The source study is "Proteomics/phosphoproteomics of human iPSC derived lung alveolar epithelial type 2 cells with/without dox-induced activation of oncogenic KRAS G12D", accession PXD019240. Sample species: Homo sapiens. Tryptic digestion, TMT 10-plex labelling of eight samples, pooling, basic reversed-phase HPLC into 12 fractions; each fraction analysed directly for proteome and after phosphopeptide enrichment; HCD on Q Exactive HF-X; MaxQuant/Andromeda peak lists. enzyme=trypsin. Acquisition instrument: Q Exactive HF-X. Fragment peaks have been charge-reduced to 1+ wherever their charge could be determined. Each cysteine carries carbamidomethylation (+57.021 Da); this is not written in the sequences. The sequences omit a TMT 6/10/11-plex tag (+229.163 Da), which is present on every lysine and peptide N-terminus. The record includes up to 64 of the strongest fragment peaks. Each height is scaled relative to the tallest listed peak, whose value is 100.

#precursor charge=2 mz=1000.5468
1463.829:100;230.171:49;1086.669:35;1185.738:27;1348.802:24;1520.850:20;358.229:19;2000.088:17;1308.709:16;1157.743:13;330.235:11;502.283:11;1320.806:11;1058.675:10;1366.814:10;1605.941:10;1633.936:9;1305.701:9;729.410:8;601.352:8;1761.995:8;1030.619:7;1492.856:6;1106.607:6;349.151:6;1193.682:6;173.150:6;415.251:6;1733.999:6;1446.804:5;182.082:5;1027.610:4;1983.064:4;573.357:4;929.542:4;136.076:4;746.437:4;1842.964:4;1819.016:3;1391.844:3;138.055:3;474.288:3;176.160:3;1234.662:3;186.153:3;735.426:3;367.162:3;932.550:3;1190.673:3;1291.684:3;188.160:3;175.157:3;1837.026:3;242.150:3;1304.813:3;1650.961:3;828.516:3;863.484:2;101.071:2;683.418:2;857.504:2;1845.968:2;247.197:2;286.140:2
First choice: QGSVQKVYN(deam)GLQGY [almost certain]
Precursor error: +0.5 ppm
Explained intensity: 78%
Protein: DnaJ homolog subfamily B member 11 (DNAJB11, Q9UBS4)
Location: 345-358
Organism: Homo sapiens
Neutral mass: 1999.079 Da
Order taken from the database: none
Ions assigned: b9 1463.829, whole tag 230.171, b6 1086.669, b7 1185.738, b8 1348.802, b10 1520.850, b1 358.229, parent 2000.088, a7 1157.743, a1 330.235, b3 502.283, a8 1320.806, a6 1058.675, a11 1605.941, b11 1633.936, b5 729.410, b4 601.352, b12 1761.995, a10 1492.856, y3-H2O 349.151, b2 415.251, a12 1733.999, b9-NH3 1446.804, y1 182.082, a4 573.357, immonium Y 136.076, b13 1819.016, a3 474.288, KVYN(deam) internal 735.426, y3 367.162, LQ internal 242.150, immonium Q 101.071, N(deam)GL internal 286.140